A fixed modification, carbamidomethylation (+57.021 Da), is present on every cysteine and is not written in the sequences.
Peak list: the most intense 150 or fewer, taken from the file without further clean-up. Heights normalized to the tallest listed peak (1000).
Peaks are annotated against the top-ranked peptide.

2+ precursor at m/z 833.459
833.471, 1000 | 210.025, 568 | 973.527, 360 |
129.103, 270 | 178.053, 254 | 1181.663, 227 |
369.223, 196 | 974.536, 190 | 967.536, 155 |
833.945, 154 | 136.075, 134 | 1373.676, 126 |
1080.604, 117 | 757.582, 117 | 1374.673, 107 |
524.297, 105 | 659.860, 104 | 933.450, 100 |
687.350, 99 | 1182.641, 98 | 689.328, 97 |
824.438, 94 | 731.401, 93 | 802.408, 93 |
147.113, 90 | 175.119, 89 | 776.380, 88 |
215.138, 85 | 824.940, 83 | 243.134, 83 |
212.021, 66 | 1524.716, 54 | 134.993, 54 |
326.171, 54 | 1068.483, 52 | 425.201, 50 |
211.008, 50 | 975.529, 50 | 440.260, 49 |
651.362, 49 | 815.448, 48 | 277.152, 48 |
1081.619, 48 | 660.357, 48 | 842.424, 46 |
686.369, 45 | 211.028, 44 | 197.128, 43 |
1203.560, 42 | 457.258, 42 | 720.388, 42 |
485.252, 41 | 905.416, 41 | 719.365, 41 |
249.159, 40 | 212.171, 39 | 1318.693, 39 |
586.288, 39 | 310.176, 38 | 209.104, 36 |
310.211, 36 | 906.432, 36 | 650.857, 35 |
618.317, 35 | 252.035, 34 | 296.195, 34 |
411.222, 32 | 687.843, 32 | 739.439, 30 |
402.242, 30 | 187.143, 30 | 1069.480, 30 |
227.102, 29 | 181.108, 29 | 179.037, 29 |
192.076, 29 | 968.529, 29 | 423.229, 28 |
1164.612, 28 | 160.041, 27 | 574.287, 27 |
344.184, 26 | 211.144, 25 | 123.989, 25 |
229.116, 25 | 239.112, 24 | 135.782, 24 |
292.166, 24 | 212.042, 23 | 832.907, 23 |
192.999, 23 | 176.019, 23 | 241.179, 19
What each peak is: 136.075 (immonium Y), 175.119 (y1), 249.159 (a2), 277.152 (b2), 369.223 (y3), 423.229 (y4-NH3), 440.260 (y4), 457.258 (a4), 485.252 (b4), 586.288 (b5), 650.857 (y12-H2O^2), 651.362 (y12-NH3^2), 659.860 (y12^2), 660.357 (y12^2 13C), 686.369 (y13-H2O^2), 739.439 (y7), 824.438 (parent-H2O^2), 824.940 (parent-H2O^2 13C), 967.536 (y9), 1080.604 (y10), 1164.612 (y11-NH3), 1181.663 (y11), 1318.693 (y12)
Call: YLAHTLNNTVVAPPR
Confidence: almost certain, 99%
Other contenders: none
Monoisotopic mass: 1664.8998 Da
Explained intensity: 23%
Bond coverage: 9 of 14
Precursor neutral mass: 1664.903 Da
Order taken from the database: Y1-L2, T9-V11

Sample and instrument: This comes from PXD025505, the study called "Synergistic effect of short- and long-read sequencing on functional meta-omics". Sample details: organism: human gut metagenome; material: feces; clinical group: healthy; extract: protein fraction from sequential DNA/RNA/protein extraction, in-gel tryptic digest. Digestion protease: trypsin. Instrument of acquisition: Q Exactive HF.